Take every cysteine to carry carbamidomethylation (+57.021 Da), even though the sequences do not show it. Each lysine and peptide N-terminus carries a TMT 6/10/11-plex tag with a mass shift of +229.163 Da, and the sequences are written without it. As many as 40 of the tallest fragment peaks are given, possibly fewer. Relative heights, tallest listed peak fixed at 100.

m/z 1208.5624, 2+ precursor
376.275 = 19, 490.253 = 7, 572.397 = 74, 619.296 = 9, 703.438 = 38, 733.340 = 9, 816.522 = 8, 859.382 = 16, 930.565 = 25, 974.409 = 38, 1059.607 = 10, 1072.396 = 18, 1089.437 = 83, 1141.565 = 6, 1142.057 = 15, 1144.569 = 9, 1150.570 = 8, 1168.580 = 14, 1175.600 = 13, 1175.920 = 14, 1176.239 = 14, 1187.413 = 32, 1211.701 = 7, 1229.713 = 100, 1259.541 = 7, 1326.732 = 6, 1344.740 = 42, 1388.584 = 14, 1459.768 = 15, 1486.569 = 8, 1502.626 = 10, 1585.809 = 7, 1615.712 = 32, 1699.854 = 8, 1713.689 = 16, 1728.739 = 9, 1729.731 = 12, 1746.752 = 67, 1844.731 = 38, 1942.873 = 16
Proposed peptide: MEENGS[Phospho]DDGLENIMPVK
ID confidence: secure, 99%
PTMs: phosphorylation on S6 | Elemental formula: C92[13C]8H165N22[15N]2O38PS2 | Monoisotopic mass: 2415.1105 Da | Error: -0.1 ppm | Share of listed intensity explained: 85% | Bond coverage: 12 of 16 | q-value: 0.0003 | Residues the ladder does not order: M1-E2, G5-S6, G9-L10, P15-V16
Identified fragments:
376.275 = 19 <y1>, 490.253 = 7 <b2>, 572.397 = 74 <y3>, 619.296 = 9 <b3>, 703.438 = 38 <y4>, 733.340 = 9 <b4>, 816.522 = 8 <y5>, 859.382 = 16 <b6-98>, 930.565 = 25 <y6>, 974.409 = 38 <b7-98>, 1059.607 = 10 <y7>, 1072.396 = 18 <none>, 1089.437 = 83 <b8-98>, 1141.565 = 6 <none>, 1142.057 = 15 <none>, 1144.569 = 9 <none>, 1150.570 = 8 <none>, 1168.580 = 14 <none>, 1175.600 = 13 <none>, 1175.920 = 14 <none>, 1176.239 = 14 <none>, 1187.413 = 32 <b8>, 1211.701 = 7 <y9-18>, 1229.713 = 100 <y9>, 1259.541 = 7 <b10-98>, 1326.732 = 6 <y10-18>, 1344.740 = 42 <y10>, 1388.584 = 14 <b11-98>, 1459.768 = 15 <y11>, 1486.569 = 8 <b11>, 1502.626 = 10 <b12-98>, 1585.809 = 7 <y13-98>, 1615.712 = 32 <b13-98>, 1699.854 = 8 <y14-98>, 1713.689 = 16 <b13>, 1728.739 = 9 <none>, 1729.731 = 12 <none>, 1746.752 = 67 <b14-98>, 1844.731 = 38 <b14>, 1942.873 = 16 <b16-98>

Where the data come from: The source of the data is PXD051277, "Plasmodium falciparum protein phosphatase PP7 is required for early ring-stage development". Origin (species): Plasmodium falciparum 3D7. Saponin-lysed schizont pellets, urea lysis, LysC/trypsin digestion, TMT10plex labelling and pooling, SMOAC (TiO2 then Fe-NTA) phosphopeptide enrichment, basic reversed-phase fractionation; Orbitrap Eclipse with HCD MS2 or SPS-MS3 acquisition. Sample conditions: strain: 3D7 DiCre PP7-HA:loxP; material: schizonts (saponin-lysed parasite pellet); medium: RPMI 1640 with Albumax II in human erythrocytes; extract: SMOAC phosphopeptide enrichment, basic reversed-phase fractionation; tmt channels: vehicle (DMSO) vs rapamycin-induced PP7 disruption, 5 each; fraction: fraction 4. Cleavage enzyme: trypsin. The mass spectrometer used was Orbitrap Eclipse, with CID as the fragmentation method.